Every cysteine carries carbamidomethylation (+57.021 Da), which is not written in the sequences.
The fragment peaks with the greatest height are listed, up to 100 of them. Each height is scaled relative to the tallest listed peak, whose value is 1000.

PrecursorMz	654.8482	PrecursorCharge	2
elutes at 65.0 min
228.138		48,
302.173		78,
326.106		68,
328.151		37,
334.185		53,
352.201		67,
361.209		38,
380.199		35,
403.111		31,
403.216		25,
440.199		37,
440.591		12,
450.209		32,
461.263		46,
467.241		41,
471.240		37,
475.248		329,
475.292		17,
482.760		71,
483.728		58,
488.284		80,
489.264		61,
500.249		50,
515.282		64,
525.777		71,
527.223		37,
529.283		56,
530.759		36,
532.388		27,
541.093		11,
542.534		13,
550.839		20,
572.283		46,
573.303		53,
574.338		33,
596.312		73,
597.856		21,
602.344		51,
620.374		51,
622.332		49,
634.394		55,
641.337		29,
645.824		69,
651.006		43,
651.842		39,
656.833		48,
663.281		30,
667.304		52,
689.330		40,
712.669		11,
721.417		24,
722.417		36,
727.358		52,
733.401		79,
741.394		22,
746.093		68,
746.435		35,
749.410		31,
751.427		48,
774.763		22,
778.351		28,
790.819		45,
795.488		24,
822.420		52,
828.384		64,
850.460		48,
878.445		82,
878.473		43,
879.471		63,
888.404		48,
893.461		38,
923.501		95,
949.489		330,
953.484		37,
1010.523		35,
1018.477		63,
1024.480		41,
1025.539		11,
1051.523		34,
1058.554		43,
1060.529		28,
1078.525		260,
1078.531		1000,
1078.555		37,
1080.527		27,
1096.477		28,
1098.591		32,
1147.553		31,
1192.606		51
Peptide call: HLTHLFEAEIV
Assignment confidence: 0.99
Alternatives: -
Modified residues: none
Monoisotopic mass: 1307.6874 Da
Precursor error: -4.2 ppm
Backbone bonds with an ion: 8 of 10
Protein: Octanoyltransferase (lipB, A5FIL6)
Precursor neutral mass: 1307.682 Da
Residues the ladder does not order: H1-L2, H4-L5
Marked peaks:
- 1078.531: b9
- 949.489: b8
- 475.248: b8++
- 878.445: b7
- 596.312: b10++
- 352.201: b3
- 334.185: b3-H2O
- 602.344: b5
- 850.460: a7
- 1058.554: y9
- 530.759: b9-H2O++
- 749.410: b6
- 1060.529: b9-H2O
- 721.417: a6

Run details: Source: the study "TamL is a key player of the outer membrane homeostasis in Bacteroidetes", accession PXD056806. Sample source (organism): Flavobacterium johnsoniae. Experimental condition: medium: CYE medium. Digest: trypsin. Source instrument: timsTOF Pro.